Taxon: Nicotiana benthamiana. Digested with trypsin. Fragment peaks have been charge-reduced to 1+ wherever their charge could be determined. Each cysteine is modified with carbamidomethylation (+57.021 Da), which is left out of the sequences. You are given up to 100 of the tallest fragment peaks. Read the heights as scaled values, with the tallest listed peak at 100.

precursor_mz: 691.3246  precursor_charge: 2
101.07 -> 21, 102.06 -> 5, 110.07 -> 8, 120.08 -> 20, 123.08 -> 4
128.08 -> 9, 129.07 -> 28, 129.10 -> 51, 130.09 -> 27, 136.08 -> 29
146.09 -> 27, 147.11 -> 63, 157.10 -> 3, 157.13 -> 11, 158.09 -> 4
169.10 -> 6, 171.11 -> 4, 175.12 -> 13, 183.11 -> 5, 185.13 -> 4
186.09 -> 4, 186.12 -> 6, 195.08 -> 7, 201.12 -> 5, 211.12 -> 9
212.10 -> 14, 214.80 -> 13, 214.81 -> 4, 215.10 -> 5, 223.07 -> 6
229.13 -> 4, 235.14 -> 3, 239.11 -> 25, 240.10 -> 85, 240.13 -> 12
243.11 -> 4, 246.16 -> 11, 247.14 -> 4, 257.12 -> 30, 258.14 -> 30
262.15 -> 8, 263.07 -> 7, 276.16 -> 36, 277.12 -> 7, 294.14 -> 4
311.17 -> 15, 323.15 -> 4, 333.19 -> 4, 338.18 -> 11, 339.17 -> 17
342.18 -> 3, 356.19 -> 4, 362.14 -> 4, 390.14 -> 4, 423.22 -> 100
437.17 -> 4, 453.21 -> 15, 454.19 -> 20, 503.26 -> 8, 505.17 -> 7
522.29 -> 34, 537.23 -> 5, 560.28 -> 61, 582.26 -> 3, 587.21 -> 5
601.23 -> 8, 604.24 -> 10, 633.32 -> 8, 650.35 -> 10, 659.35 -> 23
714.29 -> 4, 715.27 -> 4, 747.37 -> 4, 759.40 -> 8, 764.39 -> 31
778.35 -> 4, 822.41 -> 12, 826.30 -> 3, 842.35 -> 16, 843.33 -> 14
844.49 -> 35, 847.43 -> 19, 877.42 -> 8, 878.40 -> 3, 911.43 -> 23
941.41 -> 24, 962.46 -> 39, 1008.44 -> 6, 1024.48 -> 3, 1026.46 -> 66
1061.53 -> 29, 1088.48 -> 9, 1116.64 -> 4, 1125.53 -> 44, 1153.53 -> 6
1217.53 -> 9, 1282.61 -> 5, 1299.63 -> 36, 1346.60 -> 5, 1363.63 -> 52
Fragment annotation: y1 = 147.11, y2 = 276.16, y3 = 423.22, y4 = 522.29, y5 = 650.35, y6 = 764.39, y7 = 911.43, y8 = 1026.46, y9 = 1125.53, b2 = 257.12, b3 = 356.19, y1-H2O = 129.10, y1-NH3 = 130.09, y2-H2O = 258.14, y5-NH3 = 633.32, y6-NH3 = 747.37, y7-CH4SO = 847.43, y8-CH4SO = 962.46, y8-H2O = 1008.44, y9-CH4SO = 1061.53, b2-H2O = 239.11, b2-NH3 = 240.10, b3-H2O = 338.18, b3-NH3 = 339.17, b4-H2O = 453.21, b4-NH3 = 454.19, b5-NH3 = 601.23, b6-H2O = 714.29, b6-NH3 = 715.27, b7-H2O = 842.35, b7-NH3 = 843.33, b8-H2O = 941.41, b9-H2O = 1088.48, b10-H2O = 1217.53, a1 = 101.07, a2 = 229.13, int. VD = 215.10, int. NQ = 243.11, int. VF = 247.14, int. DM(+15.99) = 263.07, int. FE = 277.12, int. NQV = 342.18, int. VDM(+15.99) = 362.14, int. M(+15.99)NQ = 390.14, int. DM(+15.99)NQ = 505.17, immonium E = 102.06, immonium F = 120.08
Possible identities:
  QQVDM(+15.99)NQVFEK - firm
Calculated monoisotopic mass: 1380.6344 Da
Precursor error: +0.2 ppm
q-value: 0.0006
Protein match: Uncharacterized protein LOC107806965 (LOC107806965, A0AC58SGD4)
Stretches of unproven order: none